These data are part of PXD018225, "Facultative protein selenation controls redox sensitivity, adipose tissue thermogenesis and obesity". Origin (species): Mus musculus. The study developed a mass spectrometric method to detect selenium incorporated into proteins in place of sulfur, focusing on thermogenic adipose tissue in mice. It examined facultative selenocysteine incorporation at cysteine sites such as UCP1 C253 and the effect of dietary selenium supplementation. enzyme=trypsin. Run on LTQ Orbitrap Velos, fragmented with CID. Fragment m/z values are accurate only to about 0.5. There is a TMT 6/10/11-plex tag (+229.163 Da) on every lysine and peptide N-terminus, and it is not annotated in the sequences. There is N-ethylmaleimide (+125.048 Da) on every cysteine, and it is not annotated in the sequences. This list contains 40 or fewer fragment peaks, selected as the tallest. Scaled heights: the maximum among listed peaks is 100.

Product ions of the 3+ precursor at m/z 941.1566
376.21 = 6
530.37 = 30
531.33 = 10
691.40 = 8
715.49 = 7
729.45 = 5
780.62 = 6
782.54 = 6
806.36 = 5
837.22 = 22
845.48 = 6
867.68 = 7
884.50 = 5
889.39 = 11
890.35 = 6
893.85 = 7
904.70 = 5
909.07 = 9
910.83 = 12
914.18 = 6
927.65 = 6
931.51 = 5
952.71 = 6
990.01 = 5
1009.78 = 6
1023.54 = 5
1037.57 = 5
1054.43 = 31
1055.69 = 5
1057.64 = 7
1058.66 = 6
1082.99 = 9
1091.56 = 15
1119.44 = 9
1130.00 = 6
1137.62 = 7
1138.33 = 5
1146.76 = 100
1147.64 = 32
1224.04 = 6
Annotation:
m/z 376.21: y1
m/z 530.37: y3 or b2
m/z 715.49: y5
m/z 780.62: b11 2+
m/z 837.22: b12 2+
m/z 910.83: b13 2+
m/z 931.51: y7
m/z 1054.43: b16 2+
m/z 1082.99: b17 2+
m/z 1146.76: y19 2+ or b18 2+
Best candidate: YHDFGCALLANLFASEGQPGK
Probability: 0.90
Calculated monoisotopic mass: 2820.4311 Da; Precursor mass error: +6.0 ppm